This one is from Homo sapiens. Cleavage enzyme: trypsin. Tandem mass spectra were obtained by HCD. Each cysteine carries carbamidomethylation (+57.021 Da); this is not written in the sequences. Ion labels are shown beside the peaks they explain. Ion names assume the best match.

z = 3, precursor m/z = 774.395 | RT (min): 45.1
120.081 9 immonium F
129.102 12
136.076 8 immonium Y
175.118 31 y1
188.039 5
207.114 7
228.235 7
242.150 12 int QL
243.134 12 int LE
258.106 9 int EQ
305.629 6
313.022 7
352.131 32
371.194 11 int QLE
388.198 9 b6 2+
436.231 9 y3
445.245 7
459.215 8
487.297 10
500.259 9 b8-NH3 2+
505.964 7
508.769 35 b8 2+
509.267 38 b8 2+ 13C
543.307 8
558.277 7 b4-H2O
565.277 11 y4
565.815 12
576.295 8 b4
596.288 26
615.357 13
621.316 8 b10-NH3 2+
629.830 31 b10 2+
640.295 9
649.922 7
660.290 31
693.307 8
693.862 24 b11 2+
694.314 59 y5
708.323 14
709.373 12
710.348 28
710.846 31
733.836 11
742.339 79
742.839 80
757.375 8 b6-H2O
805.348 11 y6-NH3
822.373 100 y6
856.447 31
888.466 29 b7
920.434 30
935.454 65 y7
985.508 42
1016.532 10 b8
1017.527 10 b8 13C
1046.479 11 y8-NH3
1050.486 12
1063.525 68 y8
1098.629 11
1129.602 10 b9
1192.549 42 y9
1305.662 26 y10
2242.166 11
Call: KYFHAQLQLEQLQEENFR
Posterior probability: 99%
Formula: C105H157N29O31 | Explained intensity: 54% | From protein: Protein Hook homolog 1 (HOOK1, Q9UJC3) | Protein positions: 246-263 | Species: Homo sapiens | Neutral mass: 2320.163 Da | Stretches of unproven order: K1-H4, A5-Q6, N16-F17